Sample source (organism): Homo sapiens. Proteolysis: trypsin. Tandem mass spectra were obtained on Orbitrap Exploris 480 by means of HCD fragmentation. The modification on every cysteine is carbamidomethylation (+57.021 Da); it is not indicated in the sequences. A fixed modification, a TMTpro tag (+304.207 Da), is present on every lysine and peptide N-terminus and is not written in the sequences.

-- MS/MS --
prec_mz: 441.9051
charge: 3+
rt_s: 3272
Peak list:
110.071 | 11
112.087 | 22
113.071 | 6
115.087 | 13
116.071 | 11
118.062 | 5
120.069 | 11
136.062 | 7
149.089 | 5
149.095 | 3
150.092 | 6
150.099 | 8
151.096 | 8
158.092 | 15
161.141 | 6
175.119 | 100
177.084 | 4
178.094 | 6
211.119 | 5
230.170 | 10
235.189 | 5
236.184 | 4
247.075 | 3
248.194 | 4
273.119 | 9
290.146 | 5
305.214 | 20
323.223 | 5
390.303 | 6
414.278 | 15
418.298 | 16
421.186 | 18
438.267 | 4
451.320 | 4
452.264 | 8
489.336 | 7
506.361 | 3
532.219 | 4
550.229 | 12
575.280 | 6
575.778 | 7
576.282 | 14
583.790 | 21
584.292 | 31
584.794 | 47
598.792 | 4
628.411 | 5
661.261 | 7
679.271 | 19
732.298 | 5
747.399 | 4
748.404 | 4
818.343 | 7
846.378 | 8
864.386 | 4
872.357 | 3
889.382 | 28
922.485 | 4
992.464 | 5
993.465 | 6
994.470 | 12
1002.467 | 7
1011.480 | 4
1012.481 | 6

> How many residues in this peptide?
8 residues in total.

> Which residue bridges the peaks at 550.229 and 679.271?
Subtraction gives 129.042, which matches the residue mass of glutamate (E) (129.043).

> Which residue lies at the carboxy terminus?
Residue: arginine (R).

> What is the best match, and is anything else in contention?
{"LAREEMDR": "very high"}

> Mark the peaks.
175.119 (y(1)+) | 290.146 (y(2)+) | 421.186 (y(3)+) | 550.229 (y(4)+) | 679.271 (y(5)+) | 418.298 (b(1)+) | 489.336 (b(2)+) | 323.223 (b(3)++) | 452.264 (b(5)++) | 158.092 (y(1)-NH3+) | 273.119 (y(2)-NH3+) | 532.219 (y(4)-H2O+) | 661.261 (y(5)-H2O+) | 818.343 (y(6)-NH3+) | 889.382 (y(7)-NH3+) | 628.411 (b(3)-NH3+) | 390.303 (a(1)+) | 112.087 (imm. R-NH3) | 305.214 (cleaved tag)

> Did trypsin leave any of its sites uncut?
1, located after R3.